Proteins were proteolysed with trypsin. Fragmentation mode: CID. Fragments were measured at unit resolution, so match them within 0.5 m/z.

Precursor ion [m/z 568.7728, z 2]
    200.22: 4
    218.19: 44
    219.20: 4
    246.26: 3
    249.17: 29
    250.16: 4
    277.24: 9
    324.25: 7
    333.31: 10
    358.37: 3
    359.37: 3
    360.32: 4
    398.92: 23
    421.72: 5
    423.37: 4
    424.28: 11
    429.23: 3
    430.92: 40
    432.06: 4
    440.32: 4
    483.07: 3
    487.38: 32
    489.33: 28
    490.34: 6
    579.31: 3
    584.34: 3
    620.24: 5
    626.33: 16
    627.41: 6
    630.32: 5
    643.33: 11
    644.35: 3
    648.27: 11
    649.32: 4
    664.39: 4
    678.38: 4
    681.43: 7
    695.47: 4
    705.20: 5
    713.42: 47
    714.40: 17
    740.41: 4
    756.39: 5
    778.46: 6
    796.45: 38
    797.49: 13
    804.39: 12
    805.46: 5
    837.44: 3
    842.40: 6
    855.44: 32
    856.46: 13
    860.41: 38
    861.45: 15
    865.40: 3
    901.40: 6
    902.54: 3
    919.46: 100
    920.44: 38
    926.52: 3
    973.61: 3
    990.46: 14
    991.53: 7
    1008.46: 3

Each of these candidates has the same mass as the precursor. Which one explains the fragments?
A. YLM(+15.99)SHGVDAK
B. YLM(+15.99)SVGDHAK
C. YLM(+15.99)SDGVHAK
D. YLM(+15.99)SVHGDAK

Selected: A, YLM(+15.99)SHGVDAK. Count the b and y ions that match: 18 for A, 11 for B, 11 for C and 13 for D.

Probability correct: 0.99
Peak identities: b8+ 919.46 | y7+ 713.42 | y2+ 218.19 | y8++ 430.92 | y8+ 860.41 | b8+ 13C 920.44 | y9++ 487.38 | a2+ 249.17 | y5+ 489.33 | y7+ 13C 714.40 | y6+ 626.33 | y8+ 13C 861.45 | b9+ 990.46 | b7+ 804.39 | b5+ 648.27 | b3+ 424.28 | y3+ 333.31 | b2+ 277.24 | b9+ 13C 991.53 | y6+ 13C 627.41 | y5+ 13C 490.34 | y8-H2O+ 842.40 | b8-H2O+ 901.40 | b5-H2O+ 630.32 | b7+ 13C 805.46 | y7-H2O+ 695.47 | y2-H2O+ 200.22 | b5+ 13C 649.32 | y9+ 973.61 | b8-H2O+ 13C 902.54